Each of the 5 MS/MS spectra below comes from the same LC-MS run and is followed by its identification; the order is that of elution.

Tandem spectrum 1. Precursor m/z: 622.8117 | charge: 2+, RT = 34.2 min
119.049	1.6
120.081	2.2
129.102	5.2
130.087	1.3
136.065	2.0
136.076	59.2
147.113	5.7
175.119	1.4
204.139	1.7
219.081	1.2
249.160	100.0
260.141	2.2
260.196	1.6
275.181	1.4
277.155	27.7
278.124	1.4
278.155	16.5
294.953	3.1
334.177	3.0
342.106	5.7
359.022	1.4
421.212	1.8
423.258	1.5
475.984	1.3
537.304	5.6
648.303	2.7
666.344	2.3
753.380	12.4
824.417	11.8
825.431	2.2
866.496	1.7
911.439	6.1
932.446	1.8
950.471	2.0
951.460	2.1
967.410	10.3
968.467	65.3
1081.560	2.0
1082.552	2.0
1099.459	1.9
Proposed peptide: YLGSASQ[Deamidated]GGYLK, probability 99%
Species: Homo sapiens
Peak identities:
m/z 129.102: y1-H2O
m/z 130.087: y1-NH3
m/z 136.076: Y immonium
m/z 147.113: y1
m/z 249.160: a2
m/z 260.196: y2
m/z 277.155: b2
m/z 334.177: b3
m/z 421.212: b4
m/z 423.258: y3
m/z 537.304: y5
m/z 666.344: y6
m/z 753.380: y7
m/z 824.417: y8
m/z 911.439: y9
m/z 950.471: y10-H2O
m/z 951.460: y10-NH3
m/z 967.410: b10-H2O
m/z 968.467: y10
m/z 1081.560: y11

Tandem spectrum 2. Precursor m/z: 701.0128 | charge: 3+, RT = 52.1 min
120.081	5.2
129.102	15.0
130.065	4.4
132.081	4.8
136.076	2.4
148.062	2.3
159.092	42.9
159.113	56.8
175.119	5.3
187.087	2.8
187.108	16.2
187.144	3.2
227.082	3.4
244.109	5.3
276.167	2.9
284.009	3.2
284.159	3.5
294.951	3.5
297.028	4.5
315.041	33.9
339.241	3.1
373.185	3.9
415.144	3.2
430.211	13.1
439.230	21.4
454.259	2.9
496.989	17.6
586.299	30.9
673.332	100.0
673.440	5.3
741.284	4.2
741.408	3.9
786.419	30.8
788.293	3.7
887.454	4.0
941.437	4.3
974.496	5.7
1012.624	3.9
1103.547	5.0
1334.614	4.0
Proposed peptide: SVWGPLKDN[Deamidated]ESTISFYTR, probability 99%
Species: Homo sapiens
Peak identities:
m/z 120.081: F immonium
m/z 136.076: Y immonium
m/z 159.092: W immonium
m/z 159.113: a2
m/z 175.119: y1
m/z 187.108: b2
m/z 244.109: internal-WG
m/z 276.167: y2
m/z 339.241: internal-PLK
m/z 373.185: b3
m/z 430.211: b4
m/z 439.230: y3
m/z 586.299: y4
m/z 673.332: y5
m/z 786.419: y6
m/z 887.454: y7
m/z 974.496: y8
m/z 1103.547: y9

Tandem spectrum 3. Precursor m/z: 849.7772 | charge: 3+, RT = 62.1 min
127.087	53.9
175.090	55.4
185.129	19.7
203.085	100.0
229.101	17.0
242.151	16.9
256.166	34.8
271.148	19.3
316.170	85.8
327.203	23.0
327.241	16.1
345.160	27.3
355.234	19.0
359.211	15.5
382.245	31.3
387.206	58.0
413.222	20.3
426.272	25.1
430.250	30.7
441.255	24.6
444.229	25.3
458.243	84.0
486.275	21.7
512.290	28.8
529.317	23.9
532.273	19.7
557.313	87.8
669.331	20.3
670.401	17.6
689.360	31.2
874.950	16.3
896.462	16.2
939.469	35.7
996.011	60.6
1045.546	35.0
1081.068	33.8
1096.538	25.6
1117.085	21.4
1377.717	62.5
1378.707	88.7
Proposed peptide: AMLAAVLEQ[Deamidated]ELPALAENLHQEQK, probability 99%
Species: Homo sapiens
Peak identities:
m/z 175.090: a2
m/z 185.129: internal-LA
m/z 203.085: b2
m/z 242.151: internal-AAV
m/z 256.166: internal-LAA
m/z 316.170: b3
m/z 355.234: internal-LAAV
m/z 359.211: a4
m/z 387.206: b4
m/z 430.250: a5
m/z 458.243: b5
m/z 529.317: a6
m/z 532.273: y4
m/z 557.313: b6
m/z 669.331: y5
m/z 670.401: b7
m/z 689.360: y12 2+
m/z 874.950: y15 2+
m/z 896.462: y7
m/z 939.469: y16 2+
m/z 996.011: y17 2+
m/z 1045.546: y18 2+
m/z 1081.068: y19 2+
m/z 1096.538: y9
m/z 1377.717: y12

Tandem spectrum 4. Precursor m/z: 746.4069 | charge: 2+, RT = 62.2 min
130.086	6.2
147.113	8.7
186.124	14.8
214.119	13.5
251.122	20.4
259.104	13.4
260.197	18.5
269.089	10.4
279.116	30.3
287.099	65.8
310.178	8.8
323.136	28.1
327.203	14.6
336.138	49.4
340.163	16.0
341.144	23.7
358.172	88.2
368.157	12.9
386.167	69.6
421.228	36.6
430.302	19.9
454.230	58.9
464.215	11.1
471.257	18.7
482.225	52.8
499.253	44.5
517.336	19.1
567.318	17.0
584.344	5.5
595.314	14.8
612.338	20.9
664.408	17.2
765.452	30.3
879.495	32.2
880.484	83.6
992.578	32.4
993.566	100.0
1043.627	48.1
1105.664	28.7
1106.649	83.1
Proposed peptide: GDNVLIN[Deamidated]TFSGLLK, probability 99%
Species: Homo sapiens
Peak identities:
m/z 130.086: y1-NH3
m/z 147.113: y1
m/z 186.124: internal-NV-CO
m/z 214.119: internal-NV
m/z 259.104: a3
m/z 260.197: y2
m/z 269.089: b3-H2O
m/z 287.099: b3
m/z 327.203: internal-NVL
m/z 358.172: a4
m/z 368.157: b4-H2O
m/z 386.167: b4
m/z 430.302: y4
m/z 471.257: a5
m/z 482.225: b5-NH3
m/z 499.253: b5
m/z 517.336: y5
m/z 584.344: a6
m/z 595.314: b6-NH3
m/z 612.338: b6
m/z 664.408: y6
m/z 765.452: y7
m/z 880.484: y8
m/z 993.566: y9
m/z 1106.649: y10

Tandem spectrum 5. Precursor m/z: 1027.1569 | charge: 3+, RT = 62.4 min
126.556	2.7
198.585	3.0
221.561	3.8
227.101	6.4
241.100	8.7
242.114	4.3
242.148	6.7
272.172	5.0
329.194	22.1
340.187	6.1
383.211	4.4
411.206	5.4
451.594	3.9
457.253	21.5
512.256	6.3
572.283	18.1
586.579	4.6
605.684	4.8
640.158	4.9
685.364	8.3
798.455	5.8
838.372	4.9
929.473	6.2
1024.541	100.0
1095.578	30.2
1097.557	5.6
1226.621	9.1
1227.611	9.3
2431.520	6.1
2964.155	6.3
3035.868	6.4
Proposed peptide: LAGVNPC[Carbamidomethyl]TETFTGTLQYMAPEIIDQGPR, probability 90%
Species: Homo sapiens
Peak identities:
m/z 227.101: internal-PE
m/z 242.148: b3
m/z 272.172: y2
m/z 329.194: y3
m/z 340.187: internal-PEI
m/z 457.253: y4
m/z 572.283: y5
m/z 685.364: y6
m/z 798.455: y7
m/z 1024.541: y9
m/z 1095.578: y10
m/z 1226.621: y11

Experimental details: Organism: Homo sapiens. Proteolysis was carried out with trypsin. Note that fragmentation was by HCD.